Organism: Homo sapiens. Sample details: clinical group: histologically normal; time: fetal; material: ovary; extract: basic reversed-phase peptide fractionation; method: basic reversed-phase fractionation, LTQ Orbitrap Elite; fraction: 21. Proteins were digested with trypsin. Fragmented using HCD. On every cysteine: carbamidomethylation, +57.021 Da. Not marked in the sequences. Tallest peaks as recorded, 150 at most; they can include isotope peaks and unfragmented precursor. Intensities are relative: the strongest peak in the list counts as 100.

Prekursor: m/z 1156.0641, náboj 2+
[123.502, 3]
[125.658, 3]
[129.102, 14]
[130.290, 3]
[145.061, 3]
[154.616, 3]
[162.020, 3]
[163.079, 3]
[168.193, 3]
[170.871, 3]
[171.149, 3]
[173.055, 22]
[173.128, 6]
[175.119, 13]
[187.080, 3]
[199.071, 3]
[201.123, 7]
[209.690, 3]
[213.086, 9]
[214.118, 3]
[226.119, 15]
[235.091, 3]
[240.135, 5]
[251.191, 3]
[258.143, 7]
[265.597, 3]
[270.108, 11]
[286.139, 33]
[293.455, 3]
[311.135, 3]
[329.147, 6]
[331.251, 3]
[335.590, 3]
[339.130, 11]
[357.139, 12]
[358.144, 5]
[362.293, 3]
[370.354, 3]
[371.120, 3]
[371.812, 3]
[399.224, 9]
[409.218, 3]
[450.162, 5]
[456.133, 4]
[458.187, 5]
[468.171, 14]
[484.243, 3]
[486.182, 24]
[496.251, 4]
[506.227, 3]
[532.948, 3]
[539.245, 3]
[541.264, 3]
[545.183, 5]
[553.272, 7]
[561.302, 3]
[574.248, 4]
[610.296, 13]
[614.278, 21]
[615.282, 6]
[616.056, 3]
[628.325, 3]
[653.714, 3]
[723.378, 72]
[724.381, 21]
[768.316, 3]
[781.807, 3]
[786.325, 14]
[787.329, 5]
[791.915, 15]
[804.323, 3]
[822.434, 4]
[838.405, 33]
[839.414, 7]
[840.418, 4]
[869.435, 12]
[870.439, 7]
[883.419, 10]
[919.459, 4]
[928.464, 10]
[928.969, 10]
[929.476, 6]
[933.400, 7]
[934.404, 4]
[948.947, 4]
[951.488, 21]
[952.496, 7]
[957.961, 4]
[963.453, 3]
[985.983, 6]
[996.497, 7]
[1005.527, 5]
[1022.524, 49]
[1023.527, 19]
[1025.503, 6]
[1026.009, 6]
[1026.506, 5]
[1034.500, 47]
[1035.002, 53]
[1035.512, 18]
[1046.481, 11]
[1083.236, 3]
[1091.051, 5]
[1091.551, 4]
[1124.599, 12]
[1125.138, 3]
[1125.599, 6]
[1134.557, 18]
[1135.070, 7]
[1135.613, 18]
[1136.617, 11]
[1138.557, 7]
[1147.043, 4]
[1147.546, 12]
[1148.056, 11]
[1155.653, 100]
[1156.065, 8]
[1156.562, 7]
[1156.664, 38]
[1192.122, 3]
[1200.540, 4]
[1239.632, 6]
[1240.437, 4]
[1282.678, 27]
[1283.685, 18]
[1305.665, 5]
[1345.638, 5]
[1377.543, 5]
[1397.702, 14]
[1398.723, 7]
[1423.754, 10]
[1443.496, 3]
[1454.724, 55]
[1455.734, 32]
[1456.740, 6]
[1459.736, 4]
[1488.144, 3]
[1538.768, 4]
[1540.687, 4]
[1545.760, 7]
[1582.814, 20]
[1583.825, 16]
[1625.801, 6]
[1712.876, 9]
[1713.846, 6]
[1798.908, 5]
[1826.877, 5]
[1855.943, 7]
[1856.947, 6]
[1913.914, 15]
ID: [Carbamyl]-SIPDGSEKGDFIALDLGGSSFR - very strong
Mods: carbamylation on the N-terminus; Calculated monoisotopic mass: 2310.1128 Da; Error: +0.4 ppm; From protein: Hexokinase-1 (HK1, P19367); Residues: 70-91; Organism: Homo sapiens; Neutral mass: 2310.114 Da; Stretches of unproven order: S6-E7, S20-F21
Assigned peaks:
- y1, 175.119
- y3, 409.218
- y4, 496.251
- y5, 553.272
- y6, 610.296
- y7, 723.378
- y8, 838.405
- y9, 951.488
- y10, 1022.524
- y11, 1135.613
- y12, 1282.678
- y13, 1397.702
- y14, 1454.724
- y15, 1582.814
- y15^2, 791.915
- y17, 1798.908
- y18^2, 928.464
- y19^2, 985.983
- y20^2, 1034.500
- y21^2, 1091.051
- y18-18^2, 919.459
- y20-18^2, 1025.503
- b2-18, 226.119
- parent-18^2, 1147.043
- parent-17^2, 1147.546
- parent^2, 1156.065
- int(GS), 145.061
- int(DG), 173.055
- int(PD), 213.086
- int(EK-18), 240.135
- int(EK), 258.143
- int(PDG), 270.108
- int(DLG), 286.139
- int(PDGS), 357.139
- int(LDLG), 399.224
- int(PDGSE), 486.182
- int(PDGSEK), 614.278
- int(PDGS) M+1, 358.144
- int(PDGSEK) M+1, 615.282
- y7 M+1, 724.381
- y8 M+1, 839.414
- y8 M+2, 840.418
- y18^2 M+1, 928.969
- y18^2 M+2, 929.476
- y9 M+1, 952.496
- y10 M+1, 1023.527
- y20-18^2 M+1, 1026.009
- y20-18^2 M+2, 1026.506
- y20^2 M+1, 1035.002
- y20^2 M+2, 1035.512
- y21^2 M+1, 1091.551
- y11 M+1, 1136.617
- parent-17^2 M+1, 1148.056
- parent^2 M+1, 1156.562
- y12 M+1, 1283.685
- y14 M+1, 1455.734
- y14 M+2, 1456.740
- y15 M+1, 1583.825